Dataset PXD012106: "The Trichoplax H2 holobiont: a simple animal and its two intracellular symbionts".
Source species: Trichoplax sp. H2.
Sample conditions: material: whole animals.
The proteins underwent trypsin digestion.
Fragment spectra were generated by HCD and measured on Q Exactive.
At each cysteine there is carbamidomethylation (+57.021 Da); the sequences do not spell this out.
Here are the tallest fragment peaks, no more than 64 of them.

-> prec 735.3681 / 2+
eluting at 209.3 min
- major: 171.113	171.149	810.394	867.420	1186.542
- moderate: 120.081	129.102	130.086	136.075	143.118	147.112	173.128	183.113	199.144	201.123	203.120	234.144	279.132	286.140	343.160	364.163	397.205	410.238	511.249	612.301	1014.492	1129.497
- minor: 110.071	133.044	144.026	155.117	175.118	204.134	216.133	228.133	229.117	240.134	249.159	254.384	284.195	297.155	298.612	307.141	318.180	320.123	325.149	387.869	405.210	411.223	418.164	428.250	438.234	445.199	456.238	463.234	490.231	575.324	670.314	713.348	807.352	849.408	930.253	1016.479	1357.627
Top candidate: IGLGDFGPTTNYSK - 99%
Error: +1.2 ppm | Matched intensity: 63% | Bonds covered: 12 of 13 | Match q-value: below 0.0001 | Protein: Acyl-CoA dehydrogenase family member 11 (TRIADDRAFT_22230, B3RRY6) | Neutral mass: 1468.722 Da
Annotation: {"120.081": "imm F", "129.102": "y1-H2O", "130.086": "y1-NH3", "136.075": "imm Y", "143.118": "a2", "147.112": "y1", "171.113": "b2", "216.133": "y2-H2O", "228.133": "internal-GLG", "234.144": "y2", "284.195": "b3", "286.140": "internal-LGD", "320.123": "internal-GDF", "343.160": "internal-GLGD", "397.205": "y3", "428.250": "a5", "438.234": "b5-H2O", "456.238": "b5", "511.249": "y4", "612.301": "y5", "670.314": "y13-NH3²⁺", "713.348": "y6", "810.394": "y7", "849.408": "y8-H2O", "867.420": "y8", "1014.492": "y9", "1129.497": "y10", "1186.542": "y11"}